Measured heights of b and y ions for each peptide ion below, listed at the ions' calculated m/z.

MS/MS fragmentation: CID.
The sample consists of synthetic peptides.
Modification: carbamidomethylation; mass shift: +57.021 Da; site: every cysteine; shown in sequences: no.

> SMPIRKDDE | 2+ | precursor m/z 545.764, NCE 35
219.080 (I=3) (b2)
414.723 (I=2) (b7(2+))
429.217 (I=1) (b4)
436.727 (I=100) (y7(2+))
472.237 (I=20) (b8(2+))
502.247 (I=5) (y8(2+))
506.209 (I=3) (y4)
585.318 (I=1) (b5)
662.310 (I=3) (y5)
713.413 (I=1) (b6)
775.394 (I=2) (y6)
828.440 (I=2) (b7)
872.447 (I=29) (y7)

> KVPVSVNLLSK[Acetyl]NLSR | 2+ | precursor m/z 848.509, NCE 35
262.151 (I=3) (y2)
375.235 (I=3) (y3)
424.292 (I=2) (b4)
430.253 (I=2) (y7(2+))
475.805 (I=1) (b9(2+))
489.278 (I=10) (y4)
511.324 (I=1) (b5)
543.817 (I=2) (y9(2+))
593.351 (I=5) (y10(2+))
604.374 (I=6) (b11(2+))
610.392 (I=8) (b6)
636.867 (I=1) (y11(2+))
659.383 (I=11) (y5)
661.396 (I=2) (b12(2+))
686.401 (I=3) (y12(2+))
717.938 (I=4) (b13(2+))
724.435 (I=4) (b7)
734.928 (I=100) (y13(2+))
746.416 (I=26) (y6)
761.454 (I=2) (b14(2+))
784.462 (I=26) (y14(2+))
837.519 (I=4) (b8)
859.500 (I=19) (y7)
950.603 (I=8) (b9)
972.584 (I=7) (y8)
1037.635 (I=4) (b10)
1086.627 (I=22) (y9)
1185.695 (I=7) (y10)
1207.741 (I=8) (b11)
1272.727 (I=20) (y11)
1321.784 (I=1) (b12)
1371.795 (I=2) (y12)
1434.868 (I=4) (b13)
1468.848 (I=33) (y13)
1521.900 (I=1) (b14)
1567.917 (I=3) (y14)

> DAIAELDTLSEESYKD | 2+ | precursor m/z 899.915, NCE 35
262.140 (I=7) (y2)
300.155 (I=7) (b3)
371.193 (I=6) (b4)
425.203 (I=9) (y3)
500.235 (I=17) (b5)
512.235 (I=33) (y4)
536.246 (I=2) (y9(2+))
613.319 (I=22) (b6)
641.278 (I=33) (y5)
650.301 (I=2) (y11(2+))
714.822 (I=4) (y12(2+))
728.346 (I=14) (b7)
750.341 (I=9) (y13(2+))
770.320 (I=33) (y6)
806.883 (I=8) (y14(2+))
829.394 (I=28) (b8)
833.396 (I=20) (b15(2+))
842.402 (I=8) (y15(2+))
857.352 (I=100) (y7)
942.478 (I=57) (b9)
970.436 (I=23) (y8)
1029.510 (I=25) (b10)
1071.484 (I=25) (y9)
1158.552 (I=8) (b11)
1186.511 (I=51) (y10)
1287.595 (I=30) (b12)
1299.595 (I=28) (y11)
1374.627 (I=15) (b13)
1428.638 (I=14) (y12)
1499.675 (I=22) (y13)
1537.690 (I=27) (b14)

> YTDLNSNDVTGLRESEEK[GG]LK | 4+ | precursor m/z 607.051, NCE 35
265.118 (I=4) (b2)
380.145 (I=2) (b3)
468.588 (I=20) (y11(3+))
488.751 (I=2) (y7(2+))
493.229 (I=5) (b4)
501.611 (I=8) (y12(3+))
502.335 (I=4) (y3)
539.953 (I=4) (y13(3+))
566.801 (I=3) (y8(2+))
577.967 (I=2) (y14(3+))
623.344 (I=6) (y9(2+))
631.377 (I=3) (y4)
644.992 (I=2) (y16(3+))
651.854 (I=28) (y10(2+))
682.687 (I=2) (y17(3+))
694.304 (I=2) (b6)
702.378 (I=100) (y11(2+))
721.029 (I=16) (y18(3+))
722.670 (I=4) (b18(3+))
725.352 (I=1) (b13(2+))
751.912 (I=12) (y12(2+))
754.712 (I=4) (y19(3+))
760.420 (I=2) (y5)
789.873 (I=12) (b14(2+))
808.347 (I=1) (b7)
809.426 (I=8) (y13(2+))
866.447 (I=2) (y14(2+))
923.374 (I=27) (b8)
966.985 (I=2) (y16(2+))
1022.443 (I=3) (b9)
1023.527 (I=1) (y17(2+))

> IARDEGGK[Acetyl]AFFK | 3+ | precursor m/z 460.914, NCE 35
147.113 (I=8) (y1)
185.128 (I=6) (b2)
228.632 (I=8) (b4(2+))
256.647 (I=2) (y4(2+))
293.153 (I=6) (b5(2+))
294.181 (I=21) (y2)
321.664 (I=7) (b6(2+))
341.230 (I=19) (b3)
350.175 (I=5) (b7(2+))
370.211 (I=14) (y6(2+))
398.721 (I=47) (y7(2+))
435.227 (I=35) (b8(2+))
441.250 (I=52) (y3)
456.257 (I=10) (b4)
470.746 (I=4) (b9(2+))
512.287 (I=80) (y4)
520.756 (I=3) (y9(2+))
544.280 (I=15) (b10(2+))
585.299 (I=36) (b5)
598.807 (I=61) (y10(2+))
617.814 (I=20) (b11(2+))
634.325 (I=100) (y11(2+))
642.321 (I=12) (b6)
682.392 (I=13) (y5)
699.342 (I=7) (b7)
739.414 (I=9) (y6)
796.435 (I=14) (y7)
869.448 (I=1) (b8)
925.478 (I=3) (y8)
940.485 (I=3) (b9)

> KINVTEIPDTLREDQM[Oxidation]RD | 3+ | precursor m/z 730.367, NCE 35
242.186 (I=3) (b2)
356.229 (I=2) (b3)
455.298 (I=5) (b4)
483.209 (I=2) (y7(2+))
539.751 (I=2) (y8(2+))
556.345 (I=3) (b5)
565.240 (I=15) (y4)
590.275 (I=42) (y9(2+))
680.267 (I=6) (y5)
685.388 (I=6) (b6)
690.896 (I=3) (b12(2+))
696.315 (I=16) (y11(2+))
752.857 (I=19) (y12(2+))
798.472 (I=8) (b7)
809.309 (I=2) (y6)
812.931 (I=24) (b14(2+))
817.378 (I=19) (y13(2+))
867.902 (I=71) (y14(2+))
917.436 (I=31) (y15(2+))
965.411 (I=11) (y7)
974.457 (I=100) (y16(2+))
1010.552 (I=15) (b9)
1031.000 (I=61) (y17(2+))
1179.542 (I=2) (y9)

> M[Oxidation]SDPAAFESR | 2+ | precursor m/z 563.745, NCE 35
175.119 (I=2) (y1)
235.075 (I=25) (b2)
262.151 (I=9) (y2)
350.102 (I=28) (b3)
389.198 (I=10) (y7(2+))
391.194 (I=23) (y3)
447.154 (I=6) (b4)
490.228 (I=4) (y9(2+))
518.192 (I=14) (b5)
538.262 (I=41) (y4)
589.229 (I=18) (b6)
609.299 (I=18) (y5)
680.336 (I=6) (y6)
736.297 (I=19) (b7)
777.389 (I=100) (y7)
865.340 (I=8) (b8)
892.416 (I=22) (y8)
952.372 (I=3) (b9)
979.448 (I=6) (y9)

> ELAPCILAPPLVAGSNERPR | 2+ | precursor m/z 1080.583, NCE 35
411.224 (I=2) (b4)
428.273 (I=11) (y3)
549.804 (I=1) (y10(2+))
557.315 (I=2) (y4)
571.254 (I=2) (b5)
598.331 (I=2) (y11(2+))
646.857 (I=25) (y12(2+))
671.358 (I=2) (y5)
682.376 (I=9) (y13(2+))
684.339 (I=7) (b6)
738.918 (I=6) (y14(2+))
758.390 (I=2) (y6)
795.460 (I=7) (y15(2+))
797.423 (I=7) (b7)
815.412 (I=6) (y7)
868.460 (I=7) (b8)
875.475 (I=1) (y16(2+))
886.449 (I=5) (y8)
924.001 (I=74) (y17(2+))
945.001 (I=3) (b18(2+))
959.520 (I=23) (y18(2+))
965.512 (I=3) (b9)
985.517 (I=7) (y9)
993.527 (I=3) (b19(2+))
1016.062 (I=100) (y19(2+))
1062.565 (I=49) (b10)
1098.601 (I=2) (y10)
1175.649 (I=1) (b11)
1195.654 (I=6) (y11)
1274.718 (I=11) (b12)
1292.707 (I=65) (y12)
1345.755 (I=5) (b13)
1363.744 (I=16) (y13)
1476.828 (I=9) (y14)
1589.912 (I=2) (y15)
1732.894 (I=4) (b17)
1846.996 (I=1) (y17)
1888.995 (I=9) (b18)
1986.048 (I=3) (b19)

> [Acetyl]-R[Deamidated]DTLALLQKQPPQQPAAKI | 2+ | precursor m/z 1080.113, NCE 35
416.178 (I=2) (b3)
499.324 (I=10) (y5)
529.262 (I=4) (b4)
600.299 (I=16) (b5)
627.382 (I=5) (y6)
667.383 (I=1) (y12(2+))
713.383 (I=13) (b6)
723.925 (I=1) (y13(2+))
780.467 (I=1) (y14(2+))
815.986 (I=1) (y15(2+))
826.467 (I=8) (b7)
830.954 (I=2) (b14(2+))
852.494 (I=7) (y8)
872.528 (I=1) (y16(2+))
879.481 (I=2) (b15(2+))
914.999 (I=4) (b16(2+))
923.051 (I=19) (y17(2+))
949.547 (I=100) (y9)
950.518 (I=22) (b17(2+))
980.565 (I=14) (y18(2+))
1205.700 (I=15) (y11)
1210.679 (I=26) (b10)
1307.732 (I=3) (b11)
1333.759 (I=6) (y12)
1446.843 (I=11) (y13)
1532.843 (I=1) (b13)
1559.927 (I=7) (y14)
1630.964 (I=3) (y15)
1660.902 (I=6) (b14)
1828.992 (I=2) (b16)
1900.029 (I=1) (b17)

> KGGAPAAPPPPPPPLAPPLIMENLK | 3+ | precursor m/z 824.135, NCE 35
314.182 (I=1) (b4)
325.685 (I=2) (b8(2+))
374.240 (I=4) (y3)
411.235 (I=3) (b5)
422.737 (I=10) (b10(2+))
471.264 (I=18) (b11(2+))
479.276 (I=1) (y8(2+))
482.272 (I=2) (b6)
519.790 (I=17) (b12(2+))
527.802 (I=32) (y9(2+))
553.309 (I=64) (b7)
563.320 (I=2) (y10(2+))
568.317 (I=13) (b13(2+))
616.843 (I=4) (b14(2+))
634.323 (I=2) (y5)
650.362 (I=6) (b8)
668.389 (I=2) (y12(2+))
673.385 (I=13) (b15(2+))
708.904 (I=64) (b16(2+))
716.915 (I=22) (y13(2+))
747.407 (I=9) (y6)
757.430 (I=3) (b17(2+))
765.442 (I=43) (y14(2+))
805.956 (I=3) (b18(2+))
813.968 (I=17) (y15(2+))
844.468 (I=17) (b10)
862.494 (I=29) (y16(2+))
911.021 (I=7) (y17(2+))
941.520 (I=23) (b11)
957.544 (I=4) (y8)
959.547 (I=100) (y18(2+))
984.561 (I=1) (b21(2+))
995.066 (I=3) (y19(2+))
1038.573 (I=11) (b12)
1049.082 (I=2) (b22(2+))
1054.597 (I=52) (y9)
1079.111 (I=6) (y21(2+))
1114.629 (I=1) (y22(2+))
1125.634 (I=9) (y10)
1135.626 (I=2) (b13)
1162.645 (I=2) (b24(2+))
1335.771 (I=16) (y12)
1416.800 (I=11) (b16)
1432.823 (I=16) (y13)
1529.876 (I=4) (y14)

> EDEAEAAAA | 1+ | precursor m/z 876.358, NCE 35
432.209 (I=1) (y5)
445.157 (I=2) (b4)
574.199 (I=2) (b5)
645.236 (I=9) (b6)
716.273 (I=45) (b7)
787.310 (I=100) (b8)

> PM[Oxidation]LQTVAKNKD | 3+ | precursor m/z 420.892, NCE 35
134.045 (I=5) (y1)
245.095 (I=18) (b2)
252.642 (I=5) (y4(2+))
262.140 (I=8) (y2)
288.161 (I=35) (y5(2+))
337.695 (I=10) (y6(2+))
358.180 (I=8) (b3)
376.183 (I=27) (y3)
388.219 (I=12) (y7(2+))
443.247 (I=10) (b8(2+))
452.248 (I=5) (y8(2+))
486.238 (I=25) (b4)
500.268 (I=22) (b9(2+))
504.278 (I=38) (y4)
508.790 (I=85) (y9(2+))
564.316 (I=35) (b10(2+))
575.315 (I=100) (y5)
582.308 (I=30) (y10(2+))
587.286 (I=43) (b5)
674.383 (I=10) (y6)
686.354 (I=5) (b6)
775.431 (I=8) (y7)

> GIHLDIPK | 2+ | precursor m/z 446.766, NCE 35
147.113 (I=3) (y1)
171.113 (I=1) (b2)
244.166 (I=14) (y2)
308.172 (I=11) (b3)
357.250 (I=19) (y3)
361.713 (I=100) (y6(2+))
373.713 (I=2) (b7(2+))
418.255 (I=4) (y7(2+))
421.256 (I=3) (b4)
472.277 (I=6) (y4)
536.283 (I=20) (b5)
585.361 (I=20) (y5)
649.367 (I=15) (b6)
722.420 (I=10) (y6)
746.420 (I=2) (b7)